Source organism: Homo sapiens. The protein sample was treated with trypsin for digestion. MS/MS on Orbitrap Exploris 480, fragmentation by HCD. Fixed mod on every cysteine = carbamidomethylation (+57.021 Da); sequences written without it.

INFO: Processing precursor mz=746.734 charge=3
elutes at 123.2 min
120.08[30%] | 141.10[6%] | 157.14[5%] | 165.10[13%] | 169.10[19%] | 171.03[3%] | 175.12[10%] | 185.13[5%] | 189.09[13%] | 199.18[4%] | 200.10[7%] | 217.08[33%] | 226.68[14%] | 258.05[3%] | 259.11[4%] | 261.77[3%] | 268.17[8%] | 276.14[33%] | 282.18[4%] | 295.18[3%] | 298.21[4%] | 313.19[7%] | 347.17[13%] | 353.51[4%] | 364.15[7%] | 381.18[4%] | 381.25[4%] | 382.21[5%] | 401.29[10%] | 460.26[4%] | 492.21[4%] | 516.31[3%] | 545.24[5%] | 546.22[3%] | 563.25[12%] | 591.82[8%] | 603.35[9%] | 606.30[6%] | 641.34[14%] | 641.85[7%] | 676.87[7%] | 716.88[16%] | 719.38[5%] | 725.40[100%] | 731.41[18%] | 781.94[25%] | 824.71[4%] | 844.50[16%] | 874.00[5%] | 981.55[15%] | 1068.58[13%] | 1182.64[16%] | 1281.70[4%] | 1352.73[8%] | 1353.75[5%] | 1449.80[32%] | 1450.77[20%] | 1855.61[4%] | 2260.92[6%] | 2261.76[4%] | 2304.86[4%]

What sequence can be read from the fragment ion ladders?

Neutral precursor mass: 2237.180 Da, from m/z 746.734 at charge 3+.

The y ions, taken from the C-terminus, build up from water plus a proton (19.018):
y1 175.12: +156.10 = R
y3 401.29: +226.17 = a mass that would fit L/I + L/I
y4 516.31: +115.02 = D
y5 603.35: +87.04 = S
y6 731.41: +128.06 = Q
y7 844.50: +113.09 = L/I
y8 981.55: +137.05 = H
y9 1068.58: +87.03 = S
y10 1182.64: +114.06 = N
y11 1281.70: +99.06 = V
y12 1352.73: +71.03 = A
y13 1449.80: +97.07 = P
Last y ion to whole peptide (MH+): 788.39 = an unread stretch

Take a proton (1.007) as the start and read the b series from the N-terminus:
b2 217.08: +216.07 = maybe D + T, or E + S; order not shown
b3 364.15: +147.07 = F
b4 492.21: +128.06 = Q
b5 563.25: +71.04 = A

Joining the ladders at b 563.25 and y 1449.80: 226.14 = an unread stretch

Combined: [216.07]FQA[226.14]PAVNSHLQSD[226.17]R. These steps give only the mass of each gap. Mass does not tell L from I, so L stands for either.

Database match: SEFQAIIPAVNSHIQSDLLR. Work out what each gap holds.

216.07 Da is SE, whose residues add up to 216.075.
226.14 Da is II, whose residues add up to 226.168.
226.17 Da is LL, whose residues add up to 226.168.
The whole peptide comes to 2237.180 Da, against 2237.180 measured.

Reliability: very high, 99%
Fragment annotation: 120.08 [imm(F)] | 141.10 [int(PA-CO)] | 157.14 [int(AI-CO)] | 169.10 [int(PA)] | 175.12 [y1] | 185.13 [int(AI)] | 189.09 [a2] | 200.10 [int(QA)] | 217.08 [b2] | 268.17 [int(PAV)] | 276.14 [int(FQ)] | 282.18 [int(IPA)] | 298.21 [int(AII)] | 313.19 [int(QAI)] | 347.17 [int(FQA)] | 364.15 [b3] | 381.25 [int(IPAV)] | 382.21 [int(PAVN)] | 401.29 [y3] | 460.26 [int(FQAI)] | 492.21 [b4] | 516.31 [y4] | 545.24 [b5-H2O] | 546.22 [b5-NH3] | 563.25 [b5] | 591.82 [y10++] | 603.35 [y5] | 606.30 [int(PAVNSH)] | 641.34 [y11++] | 676.87 [y12++] | 716.88 [y13-NH3++] | 725.40 [y13++] | 731.41 [y6] | 781.94 [y14++] | 844.50 [y7] | 874.00 [y16++] | 981.55 [y8] | 1068.58 [y9] | 1182.64 [y10] | 1281.70 [y11] | 1352.73 [y12] | 1449.80 [y13]